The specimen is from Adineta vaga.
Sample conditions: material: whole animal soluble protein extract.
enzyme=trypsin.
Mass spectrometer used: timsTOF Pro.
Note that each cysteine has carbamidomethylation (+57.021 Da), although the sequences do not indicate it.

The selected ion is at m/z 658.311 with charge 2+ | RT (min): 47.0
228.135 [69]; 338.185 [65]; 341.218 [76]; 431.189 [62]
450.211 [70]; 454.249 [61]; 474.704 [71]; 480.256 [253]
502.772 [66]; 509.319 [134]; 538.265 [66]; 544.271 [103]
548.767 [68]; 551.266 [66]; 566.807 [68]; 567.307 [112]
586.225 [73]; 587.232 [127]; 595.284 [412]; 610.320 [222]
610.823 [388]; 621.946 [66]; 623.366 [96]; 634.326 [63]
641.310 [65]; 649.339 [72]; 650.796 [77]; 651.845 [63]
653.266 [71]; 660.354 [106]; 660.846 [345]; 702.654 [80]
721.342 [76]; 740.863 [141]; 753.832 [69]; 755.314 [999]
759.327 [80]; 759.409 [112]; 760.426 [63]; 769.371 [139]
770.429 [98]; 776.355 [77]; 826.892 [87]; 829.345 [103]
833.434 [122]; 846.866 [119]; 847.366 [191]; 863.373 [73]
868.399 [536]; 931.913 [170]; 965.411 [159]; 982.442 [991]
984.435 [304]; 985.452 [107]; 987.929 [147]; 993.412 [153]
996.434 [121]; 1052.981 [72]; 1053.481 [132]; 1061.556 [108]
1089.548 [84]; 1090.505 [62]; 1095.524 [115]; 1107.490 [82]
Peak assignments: 338.185 (y2), 480.256 (y4), 595.284 (y5), 755.314 (y6), 868.399 (y7), 982.442 (y8), 1095.524 (y9), 721.342 (b6), 965.411 (y8-NH3), 431.189 (b4-NH3), 544.271 (b5-NH3), 341.218 (INL internal)
Peptide call: GYINLCDAAYR
Certainty: 70%
Not ruled out: GYINICDAAYR 30%
Mass alone cannot separate the I and L versions.
Observed mass: 1314.607 Da